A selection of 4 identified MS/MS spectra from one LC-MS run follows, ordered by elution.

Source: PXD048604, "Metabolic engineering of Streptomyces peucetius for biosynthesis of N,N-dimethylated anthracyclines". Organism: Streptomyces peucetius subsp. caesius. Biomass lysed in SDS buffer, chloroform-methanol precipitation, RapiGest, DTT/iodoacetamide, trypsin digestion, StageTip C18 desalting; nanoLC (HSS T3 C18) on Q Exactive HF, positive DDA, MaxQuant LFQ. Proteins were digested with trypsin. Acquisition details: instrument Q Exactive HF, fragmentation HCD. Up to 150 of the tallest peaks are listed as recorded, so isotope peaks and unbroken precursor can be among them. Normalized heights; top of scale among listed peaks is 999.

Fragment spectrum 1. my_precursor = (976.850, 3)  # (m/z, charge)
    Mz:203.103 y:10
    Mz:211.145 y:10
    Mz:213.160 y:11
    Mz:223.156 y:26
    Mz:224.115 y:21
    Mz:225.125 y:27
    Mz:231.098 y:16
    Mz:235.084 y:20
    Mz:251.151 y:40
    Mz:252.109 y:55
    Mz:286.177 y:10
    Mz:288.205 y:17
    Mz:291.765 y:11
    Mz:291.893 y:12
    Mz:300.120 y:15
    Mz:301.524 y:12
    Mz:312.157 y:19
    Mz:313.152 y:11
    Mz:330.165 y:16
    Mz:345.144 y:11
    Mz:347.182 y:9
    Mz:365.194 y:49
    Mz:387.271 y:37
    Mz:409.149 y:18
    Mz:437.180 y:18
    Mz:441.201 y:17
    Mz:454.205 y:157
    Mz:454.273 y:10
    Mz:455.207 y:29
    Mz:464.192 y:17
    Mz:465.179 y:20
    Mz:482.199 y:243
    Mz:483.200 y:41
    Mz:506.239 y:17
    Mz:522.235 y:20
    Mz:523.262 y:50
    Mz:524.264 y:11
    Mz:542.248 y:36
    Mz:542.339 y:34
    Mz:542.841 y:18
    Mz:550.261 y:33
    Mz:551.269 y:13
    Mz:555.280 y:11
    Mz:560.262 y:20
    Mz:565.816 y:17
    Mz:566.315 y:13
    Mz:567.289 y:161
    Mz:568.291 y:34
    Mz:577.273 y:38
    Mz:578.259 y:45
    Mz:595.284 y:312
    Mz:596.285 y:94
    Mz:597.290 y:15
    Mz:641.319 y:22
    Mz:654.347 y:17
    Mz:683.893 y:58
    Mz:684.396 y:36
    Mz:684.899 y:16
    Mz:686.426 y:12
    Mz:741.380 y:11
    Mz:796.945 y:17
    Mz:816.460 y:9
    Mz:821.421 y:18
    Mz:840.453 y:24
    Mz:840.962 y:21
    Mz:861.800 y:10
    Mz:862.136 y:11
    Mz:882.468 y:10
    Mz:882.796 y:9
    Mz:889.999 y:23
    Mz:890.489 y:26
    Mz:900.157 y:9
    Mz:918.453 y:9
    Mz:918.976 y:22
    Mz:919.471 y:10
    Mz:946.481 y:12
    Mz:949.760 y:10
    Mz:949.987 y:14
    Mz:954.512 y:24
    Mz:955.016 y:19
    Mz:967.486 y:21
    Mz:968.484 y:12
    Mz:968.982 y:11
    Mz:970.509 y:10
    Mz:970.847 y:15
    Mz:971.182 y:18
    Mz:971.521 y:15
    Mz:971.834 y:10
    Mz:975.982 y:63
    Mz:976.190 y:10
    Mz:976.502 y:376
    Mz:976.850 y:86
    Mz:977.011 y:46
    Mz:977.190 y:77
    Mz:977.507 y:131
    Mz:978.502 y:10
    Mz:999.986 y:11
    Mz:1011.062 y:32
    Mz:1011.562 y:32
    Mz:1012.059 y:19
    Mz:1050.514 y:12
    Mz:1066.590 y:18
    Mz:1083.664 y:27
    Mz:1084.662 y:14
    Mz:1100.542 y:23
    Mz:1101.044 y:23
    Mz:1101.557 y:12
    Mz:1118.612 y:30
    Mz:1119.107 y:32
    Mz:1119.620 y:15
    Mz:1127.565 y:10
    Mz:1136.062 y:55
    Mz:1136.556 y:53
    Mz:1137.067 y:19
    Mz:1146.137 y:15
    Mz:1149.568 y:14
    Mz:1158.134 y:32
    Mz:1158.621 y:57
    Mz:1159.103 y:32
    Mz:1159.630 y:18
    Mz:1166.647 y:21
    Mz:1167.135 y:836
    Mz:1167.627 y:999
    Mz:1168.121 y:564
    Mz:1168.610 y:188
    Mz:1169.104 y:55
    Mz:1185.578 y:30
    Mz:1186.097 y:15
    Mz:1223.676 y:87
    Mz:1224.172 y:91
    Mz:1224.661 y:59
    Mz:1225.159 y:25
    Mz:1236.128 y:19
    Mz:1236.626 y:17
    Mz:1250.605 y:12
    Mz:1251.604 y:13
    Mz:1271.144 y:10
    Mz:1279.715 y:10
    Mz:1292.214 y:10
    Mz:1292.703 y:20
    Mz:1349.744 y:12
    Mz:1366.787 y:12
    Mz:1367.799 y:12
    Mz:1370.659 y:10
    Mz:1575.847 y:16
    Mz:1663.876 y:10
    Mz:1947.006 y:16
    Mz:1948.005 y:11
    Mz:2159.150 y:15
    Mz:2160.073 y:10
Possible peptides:
1. TENHLPSQLEVSPEAPDRNLALELVR isolated at M+1: very strong
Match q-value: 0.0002
Protein's organism: Streptomyces peucetius
Stretches of unproven order: T1-E2, S7-Q8, P13-E14, A15-D17, R18-E23, L24-R26
Matched peaks: y21²⁺ M+1 at 1167.63, y21²⁺ at 1167.14, y21²⁺ M+2 at 1168.12, b5 at 595.28, b4 at 482.20, a5 at 567.29, a4 at 454.21, b5 M+1 at 596.29, y22²⁺ M+1 at 1224.17, y22²⁺ at 1223.68, y12²⁺ at 683.89, y21-NH3²⁺ at 1158.62, int. NH at 252.11, int. NHL at 365.19, b5-NH3 at 578.26, b4 M+1 at 483.20, int. HL at 251.15, b5-H2O at 577.27, y3 at 387.27, y12²⁺ M+1 at 684.40, y9²⁺ at 542.34, a5 M+1 at 568.29, y21-H2O²⁺ at 1158.13, y18²⁺ at 1011.06, y20²⁺ M+1 at 1119.11, y18²⁺ M+1 at 1011.56, y20²⁺ at 1118.61, a4 M+1 at 455.21, y9 at 1083.66, int. HL-CO at 223.16, y15²⁺ at 840.45, y17²⁺ at 954.51, y16²⁺ at 890.00, y15²⁺ M+1 at 840.96, int. NH-CO at 224.12, b4-NH3 at 465.18, y18²⁺ M+2 at 1012.06, y17²⁺ M+1 at 955.02, y9²⁺ M+1 at 542.84, prec-H2O³⁺ M+2 at 971.18, y19-NH3²⁺ at 1066.59, b4-H2O at 464.19, y14²⁺ at 796.95, int. PSQLEV at 654.35, y14-NH3 at 1575.85, b2 at 231.10, y12²⁺ M+2 at 684.90, b5 M+2 at 597.29, prec-H2O³⁺ M+3 at 971.52, prec-H2O³⁺ M+1 at 970.85, b10 at 1149.57, y9 M+1 at 1084.66, y12 at 1366.79, y12 M+1 at 1367.80, y12-NH3 at 1349.74, int. PSQLE at 555.28, y23³⁺ M+1 at 862.14, int. PSQ at 313.15, int. LV at 213.16, b3 at 345.14, y23³⁺ at 861.80, y23²⁺ at 1292.21, b23²⁺ at 1271.14, int. LP at 211.15, prec-H2O³⁺ at 970.51, a2 at 203.10

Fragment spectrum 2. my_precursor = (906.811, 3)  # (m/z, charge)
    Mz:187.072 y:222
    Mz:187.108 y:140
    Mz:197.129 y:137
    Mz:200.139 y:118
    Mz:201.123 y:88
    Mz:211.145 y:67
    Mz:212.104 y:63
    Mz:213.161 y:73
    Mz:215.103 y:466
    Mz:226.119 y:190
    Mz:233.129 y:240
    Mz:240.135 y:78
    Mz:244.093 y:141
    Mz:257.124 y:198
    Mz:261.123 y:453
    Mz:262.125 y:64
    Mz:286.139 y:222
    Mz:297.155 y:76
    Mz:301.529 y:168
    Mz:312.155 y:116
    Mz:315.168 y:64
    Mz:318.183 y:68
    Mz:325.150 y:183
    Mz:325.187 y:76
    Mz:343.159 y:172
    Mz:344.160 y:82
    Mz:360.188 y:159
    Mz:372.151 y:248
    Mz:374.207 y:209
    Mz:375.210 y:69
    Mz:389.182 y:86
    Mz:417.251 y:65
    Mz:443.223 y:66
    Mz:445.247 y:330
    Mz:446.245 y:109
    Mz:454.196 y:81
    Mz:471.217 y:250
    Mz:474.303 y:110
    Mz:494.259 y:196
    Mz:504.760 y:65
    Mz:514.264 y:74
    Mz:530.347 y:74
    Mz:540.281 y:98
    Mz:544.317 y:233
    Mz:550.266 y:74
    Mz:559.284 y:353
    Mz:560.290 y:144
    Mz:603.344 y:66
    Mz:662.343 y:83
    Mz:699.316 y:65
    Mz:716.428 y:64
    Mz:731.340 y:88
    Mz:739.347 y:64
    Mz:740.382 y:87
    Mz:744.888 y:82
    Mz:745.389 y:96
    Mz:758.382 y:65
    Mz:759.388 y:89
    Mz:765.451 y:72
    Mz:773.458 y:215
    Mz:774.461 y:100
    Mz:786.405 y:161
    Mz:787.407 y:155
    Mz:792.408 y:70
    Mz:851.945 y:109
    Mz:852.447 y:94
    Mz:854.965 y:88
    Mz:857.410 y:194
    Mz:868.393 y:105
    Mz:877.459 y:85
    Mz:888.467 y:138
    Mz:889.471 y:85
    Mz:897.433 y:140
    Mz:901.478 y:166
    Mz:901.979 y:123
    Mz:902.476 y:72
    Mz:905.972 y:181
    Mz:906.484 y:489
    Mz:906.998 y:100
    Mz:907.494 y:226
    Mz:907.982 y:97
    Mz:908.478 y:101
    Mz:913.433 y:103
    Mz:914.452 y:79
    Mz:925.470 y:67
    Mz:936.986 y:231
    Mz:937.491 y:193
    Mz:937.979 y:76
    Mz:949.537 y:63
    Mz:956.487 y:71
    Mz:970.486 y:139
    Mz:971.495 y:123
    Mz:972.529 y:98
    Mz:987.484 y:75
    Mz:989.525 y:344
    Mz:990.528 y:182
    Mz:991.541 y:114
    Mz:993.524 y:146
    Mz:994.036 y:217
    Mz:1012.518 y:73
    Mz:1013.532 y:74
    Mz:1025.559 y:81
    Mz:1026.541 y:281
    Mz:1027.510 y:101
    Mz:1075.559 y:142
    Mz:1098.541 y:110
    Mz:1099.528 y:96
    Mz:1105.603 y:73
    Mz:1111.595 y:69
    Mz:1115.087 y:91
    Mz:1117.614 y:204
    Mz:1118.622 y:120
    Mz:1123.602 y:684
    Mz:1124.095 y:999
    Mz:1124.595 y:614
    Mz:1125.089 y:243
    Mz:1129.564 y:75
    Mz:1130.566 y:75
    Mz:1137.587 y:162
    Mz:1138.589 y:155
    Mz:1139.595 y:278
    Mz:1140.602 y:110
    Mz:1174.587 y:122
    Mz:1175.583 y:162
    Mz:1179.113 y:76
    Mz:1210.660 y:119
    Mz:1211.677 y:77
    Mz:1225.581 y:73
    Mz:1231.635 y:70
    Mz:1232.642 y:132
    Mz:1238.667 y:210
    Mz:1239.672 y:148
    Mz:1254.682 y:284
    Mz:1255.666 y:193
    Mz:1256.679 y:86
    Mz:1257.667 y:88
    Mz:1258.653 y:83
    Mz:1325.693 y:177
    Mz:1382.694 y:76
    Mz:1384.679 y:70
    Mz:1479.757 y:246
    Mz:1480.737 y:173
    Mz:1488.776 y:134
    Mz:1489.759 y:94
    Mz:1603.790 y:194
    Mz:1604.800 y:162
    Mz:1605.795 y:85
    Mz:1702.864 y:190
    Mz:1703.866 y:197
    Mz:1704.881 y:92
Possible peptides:
1. VDAGQPYLAVVDYAHKTDAVESVLR isolated at M+2: very strong
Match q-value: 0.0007
Protein's organism: Streptomyces peucetius
Stretches of unproven order: V1-D2, P6-Y7, A19-V20, S22-R25
Matched peaks: y20²⁺ M+1 at 1124.10, y20²⁺ at 1123.60, y20²⁺ M+2 at 1124.60, b2 at 215.10, y9 at 989.53, int. PYLA at 445.25, y11 at 1254.68, b5 at 471.22, int. DAGQ at 372.15, y20²⁺ M+3 at 1125.09, y17²⁺ at 936.99, b3 at 286.14, y7 at 773.46, int. PYL at 374.21, y10 at 1117.61, int. AGQ at 257.12, y15 M+1 at 1703.87, y14 at 1603.79, y17²⁺ M+1 at 937.49, y15 at 1702.86, b4-H2O at 325.15, y9 M+1 at 990.53, y12 at 1325.69, b4 at 343.16, y16²⁺ at 901.48, y14 M+1 at 1604.80, y18²⁺ at 993.52, int. DAG at 244.09, a2 at 187.11, b9-H2O at 897.43, y8 at 888.47, y13 at 1488.78, y16²⁺ M+1 at 901.98, y10 M+1 at 1118.62, y4 at 474.30, y15²⁺ at 851.95, y7 M+1 at 774.46, y13²⁺ M+1 at 745.39, y15²⁺ M+1 at 852.45, y15 M+2 at 1704.88, y20-NH3²⁺ at 1115.09, b7 at 731.34, int. QPY at 389.18, y8 M+1 at 889.47, y14 M+2 at 1605.80, b4 M+1 at 344.16, y13²⁺ at 744.89, b5-NH3 at 454.20, y21-NH3²⁺ at 1179.11, b6-H2O at 550.27, y16²⁺ M+2 at 902.48, int. PYL M+1 at 375.21, a5 at 443.22, y5 at 603.34, a4 at 315.17

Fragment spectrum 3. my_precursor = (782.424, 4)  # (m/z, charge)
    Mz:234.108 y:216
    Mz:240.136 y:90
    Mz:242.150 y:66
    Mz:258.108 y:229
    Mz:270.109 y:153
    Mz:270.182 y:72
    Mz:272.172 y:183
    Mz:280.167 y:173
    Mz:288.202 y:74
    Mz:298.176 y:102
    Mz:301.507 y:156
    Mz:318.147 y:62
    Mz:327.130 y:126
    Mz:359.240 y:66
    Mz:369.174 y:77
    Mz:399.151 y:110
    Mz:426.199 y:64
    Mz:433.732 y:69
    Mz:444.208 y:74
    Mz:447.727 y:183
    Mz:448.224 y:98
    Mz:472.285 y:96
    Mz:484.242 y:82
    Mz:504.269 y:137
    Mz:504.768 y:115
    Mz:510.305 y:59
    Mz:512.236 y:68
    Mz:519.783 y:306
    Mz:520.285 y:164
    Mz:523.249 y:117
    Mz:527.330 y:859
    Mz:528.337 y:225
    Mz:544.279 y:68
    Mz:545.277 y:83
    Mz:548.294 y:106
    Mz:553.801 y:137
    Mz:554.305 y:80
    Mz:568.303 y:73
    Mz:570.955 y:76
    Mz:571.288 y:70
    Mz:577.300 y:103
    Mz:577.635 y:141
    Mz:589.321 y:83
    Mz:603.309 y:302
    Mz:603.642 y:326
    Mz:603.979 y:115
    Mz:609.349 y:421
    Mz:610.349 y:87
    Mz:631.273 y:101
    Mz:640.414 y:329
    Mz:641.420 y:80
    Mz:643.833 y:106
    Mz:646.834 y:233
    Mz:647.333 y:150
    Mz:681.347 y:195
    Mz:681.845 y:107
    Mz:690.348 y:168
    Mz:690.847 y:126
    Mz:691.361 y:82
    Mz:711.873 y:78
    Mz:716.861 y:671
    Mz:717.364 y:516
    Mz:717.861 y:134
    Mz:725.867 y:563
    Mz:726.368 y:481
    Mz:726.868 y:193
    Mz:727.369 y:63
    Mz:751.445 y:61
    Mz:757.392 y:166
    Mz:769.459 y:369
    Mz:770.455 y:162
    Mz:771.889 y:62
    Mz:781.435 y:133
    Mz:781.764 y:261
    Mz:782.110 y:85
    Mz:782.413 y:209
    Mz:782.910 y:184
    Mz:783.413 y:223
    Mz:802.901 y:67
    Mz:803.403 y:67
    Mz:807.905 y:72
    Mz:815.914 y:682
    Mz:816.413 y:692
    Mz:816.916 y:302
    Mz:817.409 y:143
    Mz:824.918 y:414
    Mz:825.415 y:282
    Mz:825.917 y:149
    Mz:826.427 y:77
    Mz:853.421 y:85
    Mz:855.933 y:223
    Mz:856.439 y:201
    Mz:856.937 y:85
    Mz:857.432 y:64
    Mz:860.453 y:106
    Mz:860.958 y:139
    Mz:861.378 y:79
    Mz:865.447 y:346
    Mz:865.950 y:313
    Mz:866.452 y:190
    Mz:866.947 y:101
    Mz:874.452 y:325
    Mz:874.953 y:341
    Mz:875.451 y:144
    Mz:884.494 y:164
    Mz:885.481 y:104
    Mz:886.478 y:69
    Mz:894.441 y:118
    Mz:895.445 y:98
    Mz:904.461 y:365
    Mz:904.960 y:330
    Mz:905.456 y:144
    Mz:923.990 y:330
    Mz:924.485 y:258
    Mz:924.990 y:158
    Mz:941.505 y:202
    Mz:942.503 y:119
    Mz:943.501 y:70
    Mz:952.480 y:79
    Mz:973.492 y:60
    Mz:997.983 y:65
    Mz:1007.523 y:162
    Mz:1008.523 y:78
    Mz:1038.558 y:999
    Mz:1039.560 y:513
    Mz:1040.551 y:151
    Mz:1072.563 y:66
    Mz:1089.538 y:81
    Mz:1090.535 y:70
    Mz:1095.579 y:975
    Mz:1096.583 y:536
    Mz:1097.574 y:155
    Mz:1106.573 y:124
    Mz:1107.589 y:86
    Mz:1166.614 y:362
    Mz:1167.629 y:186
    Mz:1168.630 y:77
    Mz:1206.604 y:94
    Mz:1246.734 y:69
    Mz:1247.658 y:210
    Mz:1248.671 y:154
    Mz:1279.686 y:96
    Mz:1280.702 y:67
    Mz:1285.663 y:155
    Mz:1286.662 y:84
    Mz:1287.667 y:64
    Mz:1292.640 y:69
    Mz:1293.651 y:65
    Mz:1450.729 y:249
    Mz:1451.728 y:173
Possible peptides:
1. TGERELAHIVADSAPTVVLAGPGDELPAALR isolated at M+1: very strong
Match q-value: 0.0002
Stretches of unproven order: T1-A7, P15-T16, P27-A28, L30-R31
Matched peaks: y10 at 1038.56, y11 at 1095.58, y5 at 527.33, b16-H2O²⁺ M+1 at 816.41, b16-H2O²⁺ at 815.91, b14-H2O²⁺ at 716.86, b14²⁺ at 725.87, y11 M+1 at 1096.58, b14-H2O²⁺ M+1 at 717.36, y10 M+1 at 1039.56, b14²⁺ M+1 at 726.37, b16²⁺ at 824.92, y7 at 769.46, y12 at 1166.61, b17-H2O²⁺ at 865.45, b17²⁺ M+1 at 874.95, b18²⁺ at 923.99, y6 at 640.41, b17²⁺ at 874.45, b17-H2O²⁺ M+1 at 865.95, y10²⁺ at 519.78, b16-H2O²⁺ M+2 at 816.92, b16²⁺ M+1 at 825.42, b18²⁺ M+1 at 924.49, b14 at 1450.73, b12²⁺ at 646.83, y5 M+1 at 528.34, y9 at 941.51, b13-H2O²⁺ at 681.35, b14²⁺ M+2 at 726.87, a8 at 866.45, b8²⁺ at 447.73, int. PTV-H2O at 280.17, b14 M+1 at 1451.73, b13²⁺ at 690.35, b7 at 757.39, y10²⁺ M+1 at 520.29, y8 at 884.49, b9 at 1007.52, b18²⁺ M+2 at 924.99, b3-H2O at 270.11, b12²⁺ M+1 at 647.33, b16²⁺ M+2 at 825.92, b17²⁺ M+2 at 875.45, b9²⁺ at 504.27, b10²⁺ at 553.80, b14-H2O²⁺ M+2 at 717.86, b13²⁺ M+1 at 690.85, int. GPGD at 327.13, y9 M+1 at 942.50, b8 at 894.44, b9²⁺ M+1 at 504.77, int. PGDE at 399.15, b13-H2O²⁺ M+1 at 681.85, y11²⁺ at 548.29, int. PTV at 298.18, b8²⁺ M+1 at 448.22, b8 M+1 at 895.45, int. PAA at 240.14, b11²⁺ at 589.32, b14³⁺ at 484.24, y6 M+1 at 641.42, b10²⁺ M+1 at 554.31, b9 M+1 at 1008.52, y2 at 288.20, y9 M+2 at 943.50, int. PGDEL at 512.24, int. LAG at 242.15, y3 at 359.24, b14²⁺ M+3 at 727.37, y7-H2O at 751.45, y5-NH3 at 510.31

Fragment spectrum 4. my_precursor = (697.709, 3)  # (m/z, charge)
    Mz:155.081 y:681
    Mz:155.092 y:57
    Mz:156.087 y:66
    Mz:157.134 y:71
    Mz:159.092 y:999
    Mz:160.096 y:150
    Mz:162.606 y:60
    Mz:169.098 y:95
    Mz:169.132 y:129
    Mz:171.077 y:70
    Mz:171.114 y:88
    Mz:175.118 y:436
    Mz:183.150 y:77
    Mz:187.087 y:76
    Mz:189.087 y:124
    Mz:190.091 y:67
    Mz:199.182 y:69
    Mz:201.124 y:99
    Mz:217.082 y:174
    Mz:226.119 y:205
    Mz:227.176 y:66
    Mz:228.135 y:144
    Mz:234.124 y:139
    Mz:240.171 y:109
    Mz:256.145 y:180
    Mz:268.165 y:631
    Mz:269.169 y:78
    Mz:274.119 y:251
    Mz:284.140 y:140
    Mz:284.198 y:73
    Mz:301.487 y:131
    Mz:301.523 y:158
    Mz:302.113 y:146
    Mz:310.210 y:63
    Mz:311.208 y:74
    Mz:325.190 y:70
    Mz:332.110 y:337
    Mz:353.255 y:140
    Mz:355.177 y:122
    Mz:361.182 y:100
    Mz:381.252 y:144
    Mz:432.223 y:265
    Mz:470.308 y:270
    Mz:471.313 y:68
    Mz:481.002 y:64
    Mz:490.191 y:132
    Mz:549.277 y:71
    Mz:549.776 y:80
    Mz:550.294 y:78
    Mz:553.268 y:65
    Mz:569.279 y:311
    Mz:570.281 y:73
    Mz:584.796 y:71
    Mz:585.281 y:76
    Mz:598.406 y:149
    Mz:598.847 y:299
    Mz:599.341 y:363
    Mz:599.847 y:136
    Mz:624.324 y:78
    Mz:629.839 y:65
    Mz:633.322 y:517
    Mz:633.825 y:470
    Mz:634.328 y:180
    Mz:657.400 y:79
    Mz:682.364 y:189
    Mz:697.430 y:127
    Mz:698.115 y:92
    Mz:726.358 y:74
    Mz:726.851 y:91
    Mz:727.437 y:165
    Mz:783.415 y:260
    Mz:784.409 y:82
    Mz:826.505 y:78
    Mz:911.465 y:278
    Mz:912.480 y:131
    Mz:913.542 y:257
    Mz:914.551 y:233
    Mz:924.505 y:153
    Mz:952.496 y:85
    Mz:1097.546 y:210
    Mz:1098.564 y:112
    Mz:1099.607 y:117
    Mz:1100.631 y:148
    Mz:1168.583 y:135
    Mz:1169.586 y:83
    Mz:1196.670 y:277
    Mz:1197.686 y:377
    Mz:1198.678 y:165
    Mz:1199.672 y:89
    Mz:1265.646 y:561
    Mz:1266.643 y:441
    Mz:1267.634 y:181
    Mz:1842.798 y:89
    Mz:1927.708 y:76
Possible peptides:
1. VAPGLLSWPAWQTLHAADR isolated at M+2: very strong
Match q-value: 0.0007
Protein's organism: Streptomyces peucetius
Stretches of unproven order: V1-A2, L5-S7, A17-D18
Matched peaks: immonium W at 159.09, b3 at 268.17, y11 at 1265.65, y11²⁺ at 633.32, y11²⁺ M+1 at 633.83, y11 M+1 at 1266.64, y1 at 175.12, y5 at 569.28, y8 at 911.47, y4 at 432.22, y7 at 783.42, y9 at 1097.55, int. APG at 226.12, y6 at 682.36, y11²⁺ M+2 at 634.33, immonium W M+1 at 160.10, int. PGLL at 381.25, y10 at 1168.58, int. WPA at 355.18, a3 at 240.17, y3 at 361.18, b2 at 171.11, y10 M+1 at 1169.59, y9²⁺ M+1 at 549.78, b3 M+1 at 269.17, y11-H2O²⁺ at 624.32, y12²⁺ at 726.36, int. GLL at 284.20, y5 M+1 at 570.28, y10²⁺ at 584.80, y9²⁺ at 549.28, b4 at 325.19